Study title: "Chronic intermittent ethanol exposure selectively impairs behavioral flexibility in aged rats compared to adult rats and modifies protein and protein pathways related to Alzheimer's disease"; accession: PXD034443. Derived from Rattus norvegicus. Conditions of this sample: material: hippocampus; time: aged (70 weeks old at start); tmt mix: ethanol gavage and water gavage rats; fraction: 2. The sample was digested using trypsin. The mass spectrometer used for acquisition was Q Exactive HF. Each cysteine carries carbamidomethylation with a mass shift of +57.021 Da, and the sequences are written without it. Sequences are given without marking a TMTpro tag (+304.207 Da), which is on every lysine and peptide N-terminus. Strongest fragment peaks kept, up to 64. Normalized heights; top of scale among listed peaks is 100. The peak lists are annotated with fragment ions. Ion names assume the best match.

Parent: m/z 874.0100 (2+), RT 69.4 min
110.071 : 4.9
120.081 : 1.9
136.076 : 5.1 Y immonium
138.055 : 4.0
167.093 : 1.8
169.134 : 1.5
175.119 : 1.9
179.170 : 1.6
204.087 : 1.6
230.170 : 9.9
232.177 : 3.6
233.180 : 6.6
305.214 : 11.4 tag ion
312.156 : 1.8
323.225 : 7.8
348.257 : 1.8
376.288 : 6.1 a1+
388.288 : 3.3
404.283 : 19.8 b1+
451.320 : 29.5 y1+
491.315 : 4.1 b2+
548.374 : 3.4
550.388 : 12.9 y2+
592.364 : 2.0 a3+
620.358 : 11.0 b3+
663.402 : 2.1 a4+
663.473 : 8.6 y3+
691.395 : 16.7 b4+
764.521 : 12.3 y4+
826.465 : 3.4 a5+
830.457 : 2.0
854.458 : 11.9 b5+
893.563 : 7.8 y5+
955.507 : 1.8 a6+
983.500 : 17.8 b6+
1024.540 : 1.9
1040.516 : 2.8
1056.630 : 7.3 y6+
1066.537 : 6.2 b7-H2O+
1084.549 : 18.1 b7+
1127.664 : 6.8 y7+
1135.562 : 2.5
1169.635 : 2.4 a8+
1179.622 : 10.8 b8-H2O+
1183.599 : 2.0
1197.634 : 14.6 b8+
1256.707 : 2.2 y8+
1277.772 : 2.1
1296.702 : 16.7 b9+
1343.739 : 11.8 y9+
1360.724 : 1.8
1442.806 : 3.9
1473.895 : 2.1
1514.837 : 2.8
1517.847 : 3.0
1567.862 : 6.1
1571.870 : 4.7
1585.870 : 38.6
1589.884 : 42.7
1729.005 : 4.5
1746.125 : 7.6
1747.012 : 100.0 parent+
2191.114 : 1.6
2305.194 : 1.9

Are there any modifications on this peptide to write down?
No, there is none to report.

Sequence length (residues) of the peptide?
10 amino acid residues.

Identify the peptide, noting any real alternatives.
VSEAYETLVK
Assignment confidence: 99%
Alternatives: none in contention

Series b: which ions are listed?
b1, b2, b3, b4, b5, b6, b7, b8 and b9.

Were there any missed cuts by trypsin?
No, none.

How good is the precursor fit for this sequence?
The calculated m/z equals 874.0103; accordingly, the error equals -0.3 ppm.

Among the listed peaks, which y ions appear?
y1, y2, y3, y4, y5, y6, y7, y8 and y9.